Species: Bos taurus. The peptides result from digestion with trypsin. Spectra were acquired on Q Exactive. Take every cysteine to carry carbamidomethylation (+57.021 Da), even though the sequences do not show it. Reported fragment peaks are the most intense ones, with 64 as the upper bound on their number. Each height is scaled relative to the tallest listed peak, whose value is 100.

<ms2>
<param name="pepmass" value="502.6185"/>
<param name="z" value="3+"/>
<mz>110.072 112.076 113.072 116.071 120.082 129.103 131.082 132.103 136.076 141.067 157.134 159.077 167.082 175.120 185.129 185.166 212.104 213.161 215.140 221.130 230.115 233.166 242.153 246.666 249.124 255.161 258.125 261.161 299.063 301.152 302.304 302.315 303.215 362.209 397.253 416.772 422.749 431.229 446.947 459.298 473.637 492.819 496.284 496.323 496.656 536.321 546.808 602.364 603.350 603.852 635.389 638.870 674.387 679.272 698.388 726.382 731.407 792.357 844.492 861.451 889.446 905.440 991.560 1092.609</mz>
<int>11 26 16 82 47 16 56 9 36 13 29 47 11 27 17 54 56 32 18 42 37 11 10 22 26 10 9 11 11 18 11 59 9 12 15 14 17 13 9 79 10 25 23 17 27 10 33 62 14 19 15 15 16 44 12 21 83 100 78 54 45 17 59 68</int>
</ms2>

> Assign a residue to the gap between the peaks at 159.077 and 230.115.
The gap equals 71.038 and corresponds to alanine (A), which has a residue mass of 71.037.

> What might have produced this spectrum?
ASAAITFLEGELKR
Confidence: firm, 99%

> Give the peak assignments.
175.120 -> y1 | 303.215 -> y2 | 602.364 -> y5 | 731.407 -> y6 | 844.492 -> y7 | 422.749 -> y7^2 | 991.560 -> y8 | 496.284 -> y8^2 | 1092.609 -> y9 | 546.808 -> y9^2 | 603.350 -> y10^2 | 638.870 -> y11^2 | 674.387 -> y12^2 | 159.077 -> b2 | 230.115 -> b3 | 301.152 -> b4 | 141.067 -> b2-18 | 212.104 -> b3-18 | 131.082 -> a2 | 157.134 -> int(AI-28) | 185.129 -> int(AI) | 215.140 -> int(IT) | 221.130 -> int(TF-28) | 233.166 -> int(FL-28) | 249.124 -> int(TF) | 261.161 -> int(FL) | 362.209 -> int(ITF) | 120.082 -> Imm-F | 603.852 -> y10^2 M+1

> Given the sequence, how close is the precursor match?
Using the theoretical m/z of 502.6156, one obtains an error of +5.8 ppm.

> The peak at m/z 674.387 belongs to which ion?
The peak at m/z 674.387 is assigned to y12^2, which represents the last 12 residues (AAITFLEGELKR), charge 2+.

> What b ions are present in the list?
b2, b3 and b4.